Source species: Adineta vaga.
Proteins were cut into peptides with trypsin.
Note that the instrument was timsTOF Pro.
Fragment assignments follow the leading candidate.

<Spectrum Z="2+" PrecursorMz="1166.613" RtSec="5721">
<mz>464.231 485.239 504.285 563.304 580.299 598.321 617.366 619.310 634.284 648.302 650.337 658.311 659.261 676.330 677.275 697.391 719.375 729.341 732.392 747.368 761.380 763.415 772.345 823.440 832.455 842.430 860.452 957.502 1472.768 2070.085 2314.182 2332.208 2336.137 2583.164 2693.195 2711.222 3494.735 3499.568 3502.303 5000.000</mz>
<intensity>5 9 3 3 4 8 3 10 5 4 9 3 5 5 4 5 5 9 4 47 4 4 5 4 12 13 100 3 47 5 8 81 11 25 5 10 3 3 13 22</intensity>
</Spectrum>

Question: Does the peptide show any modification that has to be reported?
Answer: Yes, record carbamidomethylation on C12.

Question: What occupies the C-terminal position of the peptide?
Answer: K, that is, lysine.

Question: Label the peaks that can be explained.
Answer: 464.231 is y4, 563.304 is y5 +V, 650.337 is y6 +S, 763.415 is y7 +L, 1472.768 is y13, 2070.085 is y19, 619.310 is b5, 676.330 is b6 +G, 747.368 is b7 +A, 860.452 is b8 +I, 957.502 is b9 +P, 719.375 is a7, 832.455 is a8, 2332.208 is precursor

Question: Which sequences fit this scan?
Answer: YVIDQGAIPPLC[+57.0215]ELLSVTDTK
Confidence: almost certain
Competing matches: none in contention

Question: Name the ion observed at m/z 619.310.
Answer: m/z 619.310 is assigned as b5, that is, the first 5 residues (YVIDQ), charge 1+.

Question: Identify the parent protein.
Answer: Importin subunit alpha (EDS130_LOCUS15620, A0A814I0R2, Adineta ricciae), residues 408 to 428; the same sequence is also encoded elsewhere (other genes: 3).

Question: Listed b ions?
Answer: b5, b6, b7, b8 and b9.